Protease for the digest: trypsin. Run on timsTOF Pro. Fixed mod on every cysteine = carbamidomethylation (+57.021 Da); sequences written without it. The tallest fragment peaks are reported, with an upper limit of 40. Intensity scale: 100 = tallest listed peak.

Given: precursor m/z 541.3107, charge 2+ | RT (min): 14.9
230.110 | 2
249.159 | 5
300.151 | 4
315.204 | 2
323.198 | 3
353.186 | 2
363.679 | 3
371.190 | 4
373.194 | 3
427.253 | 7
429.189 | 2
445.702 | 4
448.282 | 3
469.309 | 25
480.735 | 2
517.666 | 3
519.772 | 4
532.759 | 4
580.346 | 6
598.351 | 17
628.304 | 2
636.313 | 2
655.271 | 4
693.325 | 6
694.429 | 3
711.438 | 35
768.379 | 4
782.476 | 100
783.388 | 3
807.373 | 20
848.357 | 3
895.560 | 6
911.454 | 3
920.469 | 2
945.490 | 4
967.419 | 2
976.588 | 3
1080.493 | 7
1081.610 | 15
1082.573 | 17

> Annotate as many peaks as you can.
300.151 b3+, 353.186 b4-H2O+, 371.190 b4+, 427.253 internal IAIE, 448.282 y8++, 469.309 y4+, 580.346 y5-H2O+, 598.351 y5+, 711.438 y6+, 782.476 y7+, 895.560 y8+

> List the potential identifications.
- DAIAIEPPKK	0.99

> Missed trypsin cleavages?
Missed cleavages: 1; C-terminal to K9.

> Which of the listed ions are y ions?
y4, y5, y6, y7 and y8.

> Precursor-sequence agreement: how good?
-10.2 ppm, based on a calculated m/z of 541.3162.

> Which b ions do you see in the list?
b3 and b4.